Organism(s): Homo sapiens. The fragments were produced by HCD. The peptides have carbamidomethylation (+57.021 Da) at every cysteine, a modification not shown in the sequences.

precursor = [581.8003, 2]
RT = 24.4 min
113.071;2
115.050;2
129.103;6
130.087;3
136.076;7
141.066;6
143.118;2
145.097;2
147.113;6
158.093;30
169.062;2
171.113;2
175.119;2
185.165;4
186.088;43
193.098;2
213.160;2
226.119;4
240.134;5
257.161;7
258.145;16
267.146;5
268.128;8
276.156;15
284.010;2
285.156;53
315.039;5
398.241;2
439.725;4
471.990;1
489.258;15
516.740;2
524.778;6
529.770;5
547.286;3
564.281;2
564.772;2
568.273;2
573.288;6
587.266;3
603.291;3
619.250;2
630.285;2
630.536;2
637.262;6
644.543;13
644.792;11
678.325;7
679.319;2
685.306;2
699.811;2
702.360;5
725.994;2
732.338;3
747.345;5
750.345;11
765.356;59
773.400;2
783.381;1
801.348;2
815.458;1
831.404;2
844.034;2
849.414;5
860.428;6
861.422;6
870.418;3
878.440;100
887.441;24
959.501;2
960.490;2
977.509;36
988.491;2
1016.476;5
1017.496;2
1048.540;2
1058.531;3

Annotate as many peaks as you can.
147.113 (y1), 276.156 (y2), 547.286 (y4), 678.325 (y5), 765.356 (y6), 878.440 (y7), 439.725 (y7++), 977.509 (y8), 489.258 (y8++), 1048.540 (y9), 524.778 (y9++), 186.088 (b2), 285.156 (b3), 398.241 (b4), 887.441 (b8), 1016.476 (b9), 129.103 (y1-H2O), 130.087 (y1-NH3), 258.145 (y2-H2O), 747.345 (y6-H2O), 860.428 (y7-H2O), 959.501 (y8-H2O), 960.490 (y8-NH3), 169.062 (b2-NH3), 267.146 (b3-H2O), 268.128 (b3-NH3), 870.418 (b8-NH3), 158.093 (a2), 257.161 (a3), 988.491 (a9), 573.288 (prec-NH3++), 143.118 (internal AV-CO), 171.113 (internal AV), 185.165 (internal VI-CO), 213.160 (internal VI)

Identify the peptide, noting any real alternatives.
NAVISMRDEK
How sure: 99%